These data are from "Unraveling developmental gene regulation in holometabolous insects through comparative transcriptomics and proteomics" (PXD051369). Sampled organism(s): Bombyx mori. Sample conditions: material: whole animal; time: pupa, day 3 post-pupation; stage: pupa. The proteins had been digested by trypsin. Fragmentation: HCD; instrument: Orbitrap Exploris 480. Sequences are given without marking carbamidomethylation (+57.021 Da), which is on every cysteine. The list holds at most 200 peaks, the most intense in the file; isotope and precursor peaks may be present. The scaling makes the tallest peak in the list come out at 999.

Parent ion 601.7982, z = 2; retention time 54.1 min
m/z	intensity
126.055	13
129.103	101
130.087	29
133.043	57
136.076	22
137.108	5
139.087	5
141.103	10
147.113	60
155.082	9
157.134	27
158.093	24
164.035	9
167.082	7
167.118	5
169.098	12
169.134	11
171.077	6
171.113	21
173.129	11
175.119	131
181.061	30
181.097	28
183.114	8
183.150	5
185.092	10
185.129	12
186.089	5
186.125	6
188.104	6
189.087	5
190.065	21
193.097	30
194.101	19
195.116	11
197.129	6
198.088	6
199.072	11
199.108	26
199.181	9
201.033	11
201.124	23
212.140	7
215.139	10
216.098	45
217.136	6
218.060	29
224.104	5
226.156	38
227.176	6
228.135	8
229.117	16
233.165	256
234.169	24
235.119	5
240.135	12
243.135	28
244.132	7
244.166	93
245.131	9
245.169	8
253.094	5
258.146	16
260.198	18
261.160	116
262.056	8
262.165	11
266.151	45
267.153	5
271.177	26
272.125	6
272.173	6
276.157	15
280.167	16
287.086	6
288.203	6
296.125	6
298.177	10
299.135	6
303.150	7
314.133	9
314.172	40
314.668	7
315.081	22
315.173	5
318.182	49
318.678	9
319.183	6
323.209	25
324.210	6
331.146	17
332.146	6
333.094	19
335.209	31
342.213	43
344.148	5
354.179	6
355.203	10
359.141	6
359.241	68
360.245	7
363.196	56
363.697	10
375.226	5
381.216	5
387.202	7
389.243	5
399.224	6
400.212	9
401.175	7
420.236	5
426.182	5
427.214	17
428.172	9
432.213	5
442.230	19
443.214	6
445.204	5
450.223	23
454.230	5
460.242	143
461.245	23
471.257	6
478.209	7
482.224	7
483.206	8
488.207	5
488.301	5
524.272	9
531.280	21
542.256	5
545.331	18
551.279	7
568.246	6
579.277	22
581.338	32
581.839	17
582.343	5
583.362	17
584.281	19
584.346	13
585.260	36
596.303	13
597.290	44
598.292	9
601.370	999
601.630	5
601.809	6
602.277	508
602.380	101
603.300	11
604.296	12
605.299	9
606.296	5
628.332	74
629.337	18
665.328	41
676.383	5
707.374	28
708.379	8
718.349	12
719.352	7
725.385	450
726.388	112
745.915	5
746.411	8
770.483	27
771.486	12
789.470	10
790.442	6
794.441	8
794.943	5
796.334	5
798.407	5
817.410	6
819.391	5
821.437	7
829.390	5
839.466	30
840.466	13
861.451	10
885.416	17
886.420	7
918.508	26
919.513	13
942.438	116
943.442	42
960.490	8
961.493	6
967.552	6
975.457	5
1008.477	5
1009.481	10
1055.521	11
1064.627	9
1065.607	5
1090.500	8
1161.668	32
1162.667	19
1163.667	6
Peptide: FLGCPPAPSEK
How sure: 0.99
Alternative assignments: nothing close
Modified residues: only the fixed ones; Elemental formula: C54H83N13O16S; Theoretical neutral mass: 1201.5801 Da; Error: +1.4 ppm; Backbone bonds with an ion: 9 of 10; From protein: Carboxylic ester hydrolase (100174825, B3GS55); Location: 277-287; Residues whose order the peaks leave open: P8-S9
Annotation:
m/z 725.385: y7
m/z 233.165: a2
m/z 460.242: y4
m/z 942.438: y9
m/z 261.160: b2
m/z 726.388: y7 13C
m/z 129.103: y1-H2O
m/z 628.332: y6
m/z 147.113: y1
m/z 133.043: imm C(cam)
m/z 363.196: y7^2
m/z 318.182: b3
m/z 266.151: int. PPA
m/z 943.442: y9 13C
m/z 130.087: y1-NH3
m/z 218.060: int. GC
m/z 707.374: y7-H2O
m/z 234.169: a2 13C
m/z 461.245: y4 13C
m/z 579.277: int. PPAPSE
m/z 531.280: y5
m/z 171.113: int. LG
m/z 190.065: int. GC-CO
m/z 442.230: y4-H2O
m/z 629.337: y6 13C
m/z 331.146: int. LGC
m/z 885.416: y8
m/z 258.146: y2-H2O
m/z 276.157: y2
m/z 169.098: int. PA
m/z 1055.521: y10
m/z 262.165: b2 13C
m/z 141.103: int. PA-CO
m/z 185.092: int. PS
m/z 363.697: y7^2 13C
m/z 314.133: int. PSE
m/z 708.379: y7-H2O 13C
m/z 482.224: int. PAPSE
m/z 886.420: y8 13C
m/z 314.668: y6^2
m/z 478.209: b4
m/z 167.082: int. PS-H2O
m/z 296.125: int. PSE-H2O
m/z 443.214: y8^2
m/z 332.146: int. LGC 13C
m/z 319.183: b3 13C
m/z 315.173: y6^2 13C
m/z 267.153: int. PPA 13C
m/z 426.182: int. CPPA